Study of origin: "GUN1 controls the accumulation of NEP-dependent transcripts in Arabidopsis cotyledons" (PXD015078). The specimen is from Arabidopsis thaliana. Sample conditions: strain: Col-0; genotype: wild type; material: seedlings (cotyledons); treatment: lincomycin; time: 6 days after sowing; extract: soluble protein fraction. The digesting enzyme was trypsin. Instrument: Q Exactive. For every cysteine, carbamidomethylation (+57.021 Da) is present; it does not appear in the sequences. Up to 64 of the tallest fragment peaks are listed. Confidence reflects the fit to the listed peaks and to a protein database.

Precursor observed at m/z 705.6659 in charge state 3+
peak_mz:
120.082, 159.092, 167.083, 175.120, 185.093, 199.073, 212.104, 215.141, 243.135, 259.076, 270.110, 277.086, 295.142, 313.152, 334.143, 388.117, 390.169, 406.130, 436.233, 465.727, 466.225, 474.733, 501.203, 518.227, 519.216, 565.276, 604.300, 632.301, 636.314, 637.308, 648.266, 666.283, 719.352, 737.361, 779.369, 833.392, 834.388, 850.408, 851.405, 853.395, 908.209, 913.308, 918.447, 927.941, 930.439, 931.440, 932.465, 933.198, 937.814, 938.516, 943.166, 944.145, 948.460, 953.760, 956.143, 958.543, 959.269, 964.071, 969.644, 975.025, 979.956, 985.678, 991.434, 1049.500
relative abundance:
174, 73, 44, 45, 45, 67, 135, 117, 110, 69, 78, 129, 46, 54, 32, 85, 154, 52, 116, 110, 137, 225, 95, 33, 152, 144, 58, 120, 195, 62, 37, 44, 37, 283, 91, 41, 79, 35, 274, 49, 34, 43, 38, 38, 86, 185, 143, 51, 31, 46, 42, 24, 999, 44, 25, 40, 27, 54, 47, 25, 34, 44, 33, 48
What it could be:
1) IEM[Oxidation]ELFADTTPNTAENFR: 99%
Elemental formula: C91H139N23O33S
Mass error: +6.3 ppm
Cleavages seen: 14 of 17
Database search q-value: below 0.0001
Order not fixed by the main ion series: I1-E2, D8-T9, N16-F17
What each peak is:
- imm F, 120.082
- y1, 175.120
- PN internal, 212.104
- a2, 215.141
- b2, 243.135
- EM[Oxidation]-H2O internal, 259.076
- EM[Oxidation] internal, 277.086
- TPN-H2O internal, 295.142
- TPN internal, 313.152
- FAD internal, 334.143
- EM[Oxidation]E-H2O internal, 388.117
- b3, 390.169
- EM[Oxidation]E internal, 406.130
- y3, 436.233
- y8-H2O++, 465.727
- y8-NH3++, 466.225
- y8++, 474.733
- b4-H2O, 501.203
- b4, 519.216
- y4, 565.276
- b5, 632.301
- y5, 636.314
- y6-H2O, 719.352
- y6, 737.361
- b6, 779.369
- y7-H2O, 833.392
- b7, 850.408
- y7, 851.405
- y8-NH3, 931.440
- y8, 948.460
- y9, 1049.500